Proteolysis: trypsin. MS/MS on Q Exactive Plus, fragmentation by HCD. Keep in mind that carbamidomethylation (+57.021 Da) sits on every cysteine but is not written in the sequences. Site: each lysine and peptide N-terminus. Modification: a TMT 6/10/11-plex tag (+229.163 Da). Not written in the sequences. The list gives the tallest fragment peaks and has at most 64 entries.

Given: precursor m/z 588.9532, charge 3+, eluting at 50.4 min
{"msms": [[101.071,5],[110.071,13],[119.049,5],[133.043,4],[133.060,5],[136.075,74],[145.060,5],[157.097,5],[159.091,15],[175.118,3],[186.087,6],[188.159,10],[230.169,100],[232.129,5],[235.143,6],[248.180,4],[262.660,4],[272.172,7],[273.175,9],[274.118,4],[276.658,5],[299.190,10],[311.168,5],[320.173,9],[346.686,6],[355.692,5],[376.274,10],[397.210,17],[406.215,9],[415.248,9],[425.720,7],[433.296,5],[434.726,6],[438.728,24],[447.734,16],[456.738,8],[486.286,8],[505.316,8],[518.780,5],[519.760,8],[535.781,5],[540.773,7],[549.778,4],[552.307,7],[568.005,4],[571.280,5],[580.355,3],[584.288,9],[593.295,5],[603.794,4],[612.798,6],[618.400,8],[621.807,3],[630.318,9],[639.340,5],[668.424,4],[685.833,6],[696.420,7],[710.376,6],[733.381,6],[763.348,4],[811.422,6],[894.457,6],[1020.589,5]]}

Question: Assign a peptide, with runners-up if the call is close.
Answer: NAHSATTWSGQYVGG (secure)

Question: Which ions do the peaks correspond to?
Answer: 101.071: immonium Q; 110.071: immonium H; 133.060: y2; 136.075: immonium Y; 145.060: int. SG; 157.097: int. VG; 159.091: immonium W; 186.087: int. GQ; 230.169: cleaved tag; 232.129: y3; 274.118: int. WS; 276.658: b3++; 311.168: b4-H2O++; 320.173: b4++; 346.686: b5-H2O++; 355.692: b5++; 397.210: b6-H2O++; 406.215: b6++; 415.248: b2; 447.734: b7-H2O++; 456.738: b7++; 540.773: b8-H2O++; 549.778: b8++; 552.307: b3; 584.288: b9-H2O++; 593.295: b9++; 612.798: b10-H2O++; 621.807: b10++; 639.340: b4; 685.833: b11++; 710.376: b5; 811.422: b6; 894.457: b7-H2O